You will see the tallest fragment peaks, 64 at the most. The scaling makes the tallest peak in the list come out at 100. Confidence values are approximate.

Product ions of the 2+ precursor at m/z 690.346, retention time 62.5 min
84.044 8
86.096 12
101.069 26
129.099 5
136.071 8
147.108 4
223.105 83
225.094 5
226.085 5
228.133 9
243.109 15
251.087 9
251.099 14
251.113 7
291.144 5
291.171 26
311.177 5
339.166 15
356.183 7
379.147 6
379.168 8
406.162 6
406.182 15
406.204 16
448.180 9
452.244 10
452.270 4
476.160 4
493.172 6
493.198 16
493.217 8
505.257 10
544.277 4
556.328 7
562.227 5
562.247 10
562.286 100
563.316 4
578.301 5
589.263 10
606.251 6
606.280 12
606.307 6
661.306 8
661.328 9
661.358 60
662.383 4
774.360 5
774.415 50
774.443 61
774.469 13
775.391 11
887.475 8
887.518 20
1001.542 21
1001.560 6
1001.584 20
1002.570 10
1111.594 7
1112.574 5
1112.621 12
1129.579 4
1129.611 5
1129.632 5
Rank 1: SYQNILVGVDGSK (0.99)
Bonds covered: 10 of 12
Protein match: Universal stress protein (Lreu_1290, A5VL23)
Protein positions: 2-14
Order not fixed by the main ion series: S1-Y2, G11-S12
Annotation:
* 84.04 = immonium Q-17
* 86.10 = immonium L/I
* 101.07 = immonium Q
* 129.10 = y1-18
* 147.11 = y1
* 223.11 = a2
* 228.13 = int. NI
* 243.11 = int. QN
* 251.10 = b2
* 291.17 = y3
* 379.17 = b3
* 406.18 = y4
* 476.16 = b4-17
* 493.20 = b4
* 505.26 = y5
* 544.28 = y6-18
* 556.33 = y11-18(2+)
* 562.29 = y6
* 589.26 = b5-17
* 606.28 = b5
* 661.36 = y7
* 774.44 = y8
* 887.52 = y9
* 1001.56 = y10
* 1111.59 = y11-18
* 1112.57 = y11-17
* 1129.58 = b11-17
* 1129.61 = y11

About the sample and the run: Cells removed by repeated centrifugation and 0.45 µm filtration; vesicles pelleted by ultracentrifugation. Pellets lysed by pressure in n-propanol/ammonium bicarbonate; pressure-cycling trypsin digestion; C18 nano-LC 180 min gradient, TripleTOF 5600 data-dependent MS/MS. Experimental condition: organism: Lactobacillus reuteri; strain: ATCC 23272; material: cell pellet; time: 60 h growth; medium: MRS broth, anaerobic. Digestion of the proteins employed trypsin. Instrument | TripleTOF 5600.